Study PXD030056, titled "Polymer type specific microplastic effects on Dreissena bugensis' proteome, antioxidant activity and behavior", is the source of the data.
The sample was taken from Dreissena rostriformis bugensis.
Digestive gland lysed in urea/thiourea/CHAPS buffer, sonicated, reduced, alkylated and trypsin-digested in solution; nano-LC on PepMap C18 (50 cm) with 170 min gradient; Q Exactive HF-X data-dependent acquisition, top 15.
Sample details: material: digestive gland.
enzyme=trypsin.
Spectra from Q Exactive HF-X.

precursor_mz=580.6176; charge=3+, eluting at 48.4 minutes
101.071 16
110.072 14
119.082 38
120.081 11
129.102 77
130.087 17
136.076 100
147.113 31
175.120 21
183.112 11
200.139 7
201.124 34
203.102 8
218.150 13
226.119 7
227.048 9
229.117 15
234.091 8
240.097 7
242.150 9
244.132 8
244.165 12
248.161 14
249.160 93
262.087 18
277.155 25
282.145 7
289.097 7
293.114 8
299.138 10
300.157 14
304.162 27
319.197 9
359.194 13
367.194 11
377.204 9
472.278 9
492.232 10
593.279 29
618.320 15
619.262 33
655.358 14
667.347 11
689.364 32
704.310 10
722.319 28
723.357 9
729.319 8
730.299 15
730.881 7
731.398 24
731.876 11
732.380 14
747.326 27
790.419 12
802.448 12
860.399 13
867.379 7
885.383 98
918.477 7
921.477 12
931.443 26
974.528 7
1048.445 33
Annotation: {"y1 +K": 147.113, "y2 +A": 218.150, "y3 +T": 319.197, "y6 +NNA": 618.320, "y7 +L": 731.398, "y9 +DK": 974.528, "b2 +TC(cam)": 262.087, "y1-18": 129.102, "y1-17": 130.087, "y2-18": 200.139, "y2-17": 201.124, "y5-17^2": 244.132, "y12-17^2": 667.347, "y13-18^2": 730.881, "a2": 234.091, "immonium Q": 101.071, "immonium F": 120.081}
Best match: TC(cam)QQTFDKLNNATAK
ID confidence: 99%
Mods: carbamidomethylation on C2; Molecular formula: C72H118N22O26S; Precursor mass error: +0.1 ppm; Explained intensity: 25%; Cleavages seen: 7 of 14; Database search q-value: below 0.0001; Source protein: V-type proton ATPase subunit C (DPMN_015319, A0A9D4S624); Protein positions: 14-28; Precursor neutral mass: 1738.831 Da